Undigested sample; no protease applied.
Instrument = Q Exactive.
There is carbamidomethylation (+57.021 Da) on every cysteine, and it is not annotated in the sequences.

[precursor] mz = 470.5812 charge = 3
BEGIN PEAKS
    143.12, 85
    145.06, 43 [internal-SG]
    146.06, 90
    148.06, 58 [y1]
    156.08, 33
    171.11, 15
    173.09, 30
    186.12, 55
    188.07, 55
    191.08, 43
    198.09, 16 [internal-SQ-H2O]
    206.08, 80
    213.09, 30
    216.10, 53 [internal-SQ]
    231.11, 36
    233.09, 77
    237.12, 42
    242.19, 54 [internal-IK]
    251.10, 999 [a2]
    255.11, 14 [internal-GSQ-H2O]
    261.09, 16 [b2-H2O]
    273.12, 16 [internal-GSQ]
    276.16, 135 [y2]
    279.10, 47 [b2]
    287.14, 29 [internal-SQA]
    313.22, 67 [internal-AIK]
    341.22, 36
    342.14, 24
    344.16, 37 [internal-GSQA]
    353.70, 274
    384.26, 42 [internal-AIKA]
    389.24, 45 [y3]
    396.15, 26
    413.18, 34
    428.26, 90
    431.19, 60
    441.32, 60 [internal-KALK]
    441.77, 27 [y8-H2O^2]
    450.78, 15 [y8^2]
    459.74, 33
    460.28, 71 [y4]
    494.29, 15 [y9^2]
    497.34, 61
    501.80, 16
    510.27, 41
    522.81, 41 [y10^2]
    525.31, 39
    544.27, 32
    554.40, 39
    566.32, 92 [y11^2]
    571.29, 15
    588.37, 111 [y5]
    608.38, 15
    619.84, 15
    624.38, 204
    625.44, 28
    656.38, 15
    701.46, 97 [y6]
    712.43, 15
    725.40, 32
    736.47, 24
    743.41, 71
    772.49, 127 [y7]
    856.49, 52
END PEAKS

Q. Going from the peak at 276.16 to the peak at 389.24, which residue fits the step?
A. The step is 113.08; leucine or isoleucine (L/I) has residue mass 113.08 and matches it.

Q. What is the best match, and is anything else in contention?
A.
#1 DYSGSQAIKALKE (confident)

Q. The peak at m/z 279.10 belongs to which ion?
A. m/z: 279.10 | Ion: b2 | Description: the first 2 residues (DY), charge 1+